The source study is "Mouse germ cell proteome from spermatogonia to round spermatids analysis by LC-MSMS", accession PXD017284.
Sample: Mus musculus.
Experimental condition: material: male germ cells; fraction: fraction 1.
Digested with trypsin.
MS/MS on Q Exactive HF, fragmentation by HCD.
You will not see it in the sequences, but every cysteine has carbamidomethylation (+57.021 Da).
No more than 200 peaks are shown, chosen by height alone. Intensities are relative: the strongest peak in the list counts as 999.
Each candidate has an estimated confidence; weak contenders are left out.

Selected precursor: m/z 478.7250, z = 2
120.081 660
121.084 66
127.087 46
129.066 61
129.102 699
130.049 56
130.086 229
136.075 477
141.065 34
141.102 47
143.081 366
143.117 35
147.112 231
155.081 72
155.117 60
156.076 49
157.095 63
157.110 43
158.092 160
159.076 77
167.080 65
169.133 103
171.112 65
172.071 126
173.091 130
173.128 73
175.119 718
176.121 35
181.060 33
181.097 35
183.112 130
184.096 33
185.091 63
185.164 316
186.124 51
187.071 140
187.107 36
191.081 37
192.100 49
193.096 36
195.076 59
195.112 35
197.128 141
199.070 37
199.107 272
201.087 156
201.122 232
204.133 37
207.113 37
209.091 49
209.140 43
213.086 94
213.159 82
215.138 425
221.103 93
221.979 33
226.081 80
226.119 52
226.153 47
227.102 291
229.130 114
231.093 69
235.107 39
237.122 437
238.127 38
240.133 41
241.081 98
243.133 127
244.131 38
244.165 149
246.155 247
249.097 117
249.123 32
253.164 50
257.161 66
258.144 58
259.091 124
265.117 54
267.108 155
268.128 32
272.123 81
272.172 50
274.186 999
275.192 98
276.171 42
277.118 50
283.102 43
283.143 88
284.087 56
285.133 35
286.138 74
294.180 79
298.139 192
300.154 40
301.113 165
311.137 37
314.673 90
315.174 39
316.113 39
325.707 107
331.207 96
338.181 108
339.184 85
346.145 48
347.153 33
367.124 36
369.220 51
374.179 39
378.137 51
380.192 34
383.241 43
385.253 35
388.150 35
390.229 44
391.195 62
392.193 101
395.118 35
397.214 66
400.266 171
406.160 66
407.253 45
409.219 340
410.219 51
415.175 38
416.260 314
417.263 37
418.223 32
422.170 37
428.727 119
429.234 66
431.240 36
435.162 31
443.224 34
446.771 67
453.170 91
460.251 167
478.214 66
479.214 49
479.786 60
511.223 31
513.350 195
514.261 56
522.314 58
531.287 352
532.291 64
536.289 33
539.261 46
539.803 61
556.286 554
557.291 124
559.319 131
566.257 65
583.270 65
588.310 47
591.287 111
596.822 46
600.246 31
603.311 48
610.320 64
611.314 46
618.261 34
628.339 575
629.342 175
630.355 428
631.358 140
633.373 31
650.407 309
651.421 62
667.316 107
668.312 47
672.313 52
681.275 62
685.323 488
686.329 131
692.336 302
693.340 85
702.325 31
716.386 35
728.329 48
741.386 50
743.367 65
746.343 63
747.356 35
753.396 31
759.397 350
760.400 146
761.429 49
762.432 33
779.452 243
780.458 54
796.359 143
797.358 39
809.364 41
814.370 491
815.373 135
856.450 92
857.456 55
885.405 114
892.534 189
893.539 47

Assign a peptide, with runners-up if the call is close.
- AAEEFYAR: confident

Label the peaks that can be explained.
175.119 -> y1 | 246.155 -> y2 | 409.219 -> y3 | 556.286 -> y4 | 685.323 -> y5 | 814.370 -> y6 | 885.405 -> y7 | 143.081 -> b2 | 272.123 -> b3 | 157.110 -> y1-18 | 158.092 -> y1-17 | 229.130 -> y2-17 | 392.193 -> y3-17 | 539.261 -> y4-17 | 667.316 -> y5-18 | 796.359 -> y6-18 | 244.131 -> a3 | 388.150 -> internal EEF-18 | 406.160 -> internal EEF | 120.081 -> imm F | 136.075 -> imm Y | 121.084 -> imm F iso1 | 176.121 -> y1 iso1 | 410.219 -> y3 iso1 | 557.291 -> y4 iso1 | 686.329 -> y5 iso1 | 797.358 -> y6-18 iso1 | 815.373 -> y6 iso1

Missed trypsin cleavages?
The peptide contains none.

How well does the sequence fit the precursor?
The error is -4.7 ppm relative to the theoretical m/z of 478.7272.